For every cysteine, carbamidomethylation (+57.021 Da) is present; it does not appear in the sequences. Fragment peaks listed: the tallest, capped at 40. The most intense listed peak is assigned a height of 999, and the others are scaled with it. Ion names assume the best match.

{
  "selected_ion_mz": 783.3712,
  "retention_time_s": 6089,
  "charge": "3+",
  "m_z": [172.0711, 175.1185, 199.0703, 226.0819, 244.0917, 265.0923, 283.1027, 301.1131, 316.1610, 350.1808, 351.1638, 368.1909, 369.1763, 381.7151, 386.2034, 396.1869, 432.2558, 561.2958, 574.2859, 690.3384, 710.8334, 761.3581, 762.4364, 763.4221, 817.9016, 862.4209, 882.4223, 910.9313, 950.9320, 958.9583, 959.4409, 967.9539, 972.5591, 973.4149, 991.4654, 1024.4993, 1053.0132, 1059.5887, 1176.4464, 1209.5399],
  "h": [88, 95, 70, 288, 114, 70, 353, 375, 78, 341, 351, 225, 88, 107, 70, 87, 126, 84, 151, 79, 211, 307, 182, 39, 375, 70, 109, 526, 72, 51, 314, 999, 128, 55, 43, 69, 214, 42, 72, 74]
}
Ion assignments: 175.1185: y1, 432.2558: y4, 561.2958: y5, 690.3384: y6, 862.4209: y8, 991.4654: y9, 574.2859: y10(2+), 710.8334: y13(2+), 761.3581: y14(2+), 817.9016: y15(2+), 882.4223: y16(2+), 910.9313: y17(2+), 967.9539: y18(2+), 1024.4993: y19(2+), 1053.0132: y20(2+), 244.0917: b2, 301.1131: b3, 316.1610: y3-NH3, 959.4409: y18-NH3(2+), 226.0819: b2-H2O, 283.1027: b3-H2O, 396.1869: b4-H2O, 172.0711: int. NG
First choice: ENGINGELTSADRETAEEVSAR
Conf.: 99%
Elemental formula: C93H154N30O41; Theoretical neutral mass: 2347.0888 Da; Precursor mass error: +1.3 ppm; Share of listed intensity explained: 72%; Bonds covered: 15 of 21; Observed mass: 2347.092 Da

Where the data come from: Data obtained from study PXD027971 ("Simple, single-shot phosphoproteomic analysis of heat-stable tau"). The study's record names Macaca mulatta and Rattus norvegicus. Sample details: material: dorsolateral prefrontal cortex; time: 7 years of age; age group: young; extract: heat-stable fraction, total lysate (unenriched). Digestion was done with trypsin. What were the spectra measured on? Q Exactive.